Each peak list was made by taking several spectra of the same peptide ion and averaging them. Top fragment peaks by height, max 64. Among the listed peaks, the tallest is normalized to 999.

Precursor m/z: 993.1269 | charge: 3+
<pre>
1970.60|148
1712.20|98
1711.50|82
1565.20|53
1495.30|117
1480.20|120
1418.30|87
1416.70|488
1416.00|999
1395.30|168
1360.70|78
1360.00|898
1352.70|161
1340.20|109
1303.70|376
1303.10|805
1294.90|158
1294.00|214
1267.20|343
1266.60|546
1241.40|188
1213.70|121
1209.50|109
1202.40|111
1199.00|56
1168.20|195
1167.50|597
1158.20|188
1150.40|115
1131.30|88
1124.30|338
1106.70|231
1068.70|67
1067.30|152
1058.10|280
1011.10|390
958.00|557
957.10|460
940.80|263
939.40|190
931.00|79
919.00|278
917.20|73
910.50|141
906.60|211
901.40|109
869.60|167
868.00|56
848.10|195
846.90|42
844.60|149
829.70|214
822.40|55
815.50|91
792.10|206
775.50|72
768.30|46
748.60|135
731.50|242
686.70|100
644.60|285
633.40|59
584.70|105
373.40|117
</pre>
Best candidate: M[Oxidation]GTGM[Oxidation]M[Oxidation]GDQPLVDNSEC[Carbamidomethyl]VYISSLALLK
Confidence: 99%
PTMs: oxidation on M1, oxidation on M5, oxidation on M6 and carbamidomethylation on C17 | Theoretical neutral mass: 2976.3589 Da | Matched intensity: 51%
Matched peaks: 373.40 [y3], 644.60 [y6], 731.50 [y7], 844.60 [y8], 1106.70 [y10], 1011.10 [y18++], 1416.00 [y26++], 957.10 [b9], 748.60 [b14++], 792.10 [b15++], 1970.60 [b18], 1124.30 [b20++], 1303.10 [b24++], 1360.00 [b25++], 939.40 [b9-H2O], 1150.40 [b11-NH3], 1294.00 [b24-H2O++], 1167.50 [b11 or b21++], 1266.60 [b12 or y11]

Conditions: Taxon: Schizosaccharomyces pombe. Note that fragmentation was by CID. Fragment m/z values are accurate only to about 0.5.